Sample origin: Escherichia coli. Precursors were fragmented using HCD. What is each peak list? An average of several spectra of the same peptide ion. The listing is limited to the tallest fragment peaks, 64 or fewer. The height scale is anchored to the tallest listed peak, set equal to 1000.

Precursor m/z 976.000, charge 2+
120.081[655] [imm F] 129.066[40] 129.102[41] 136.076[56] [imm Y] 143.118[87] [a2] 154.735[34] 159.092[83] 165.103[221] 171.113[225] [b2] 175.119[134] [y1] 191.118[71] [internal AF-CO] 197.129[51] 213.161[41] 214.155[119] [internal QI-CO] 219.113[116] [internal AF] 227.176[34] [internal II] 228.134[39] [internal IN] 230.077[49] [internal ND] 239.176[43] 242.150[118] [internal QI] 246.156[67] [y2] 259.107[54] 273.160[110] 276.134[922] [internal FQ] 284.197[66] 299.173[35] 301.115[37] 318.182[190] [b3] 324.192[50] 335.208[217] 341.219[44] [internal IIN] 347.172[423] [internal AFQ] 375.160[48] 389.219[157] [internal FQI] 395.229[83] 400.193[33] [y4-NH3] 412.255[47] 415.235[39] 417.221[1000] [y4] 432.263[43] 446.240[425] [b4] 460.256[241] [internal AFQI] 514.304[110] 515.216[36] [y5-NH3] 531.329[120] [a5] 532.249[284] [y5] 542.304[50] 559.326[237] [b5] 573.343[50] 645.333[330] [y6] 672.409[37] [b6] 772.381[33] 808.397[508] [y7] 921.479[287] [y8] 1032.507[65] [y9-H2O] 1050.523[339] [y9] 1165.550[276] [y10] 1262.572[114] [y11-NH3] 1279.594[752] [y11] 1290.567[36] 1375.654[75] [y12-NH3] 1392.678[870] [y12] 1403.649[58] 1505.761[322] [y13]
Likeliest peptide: VAFQIINDELYLDGNAR
Assignment confidence: high
Not ruled out: -
PTMs: none; Formula: C87H135N23O28; Share of listed intensity explained: 85%; Stretches of unproven order: V1-A2, G14-N15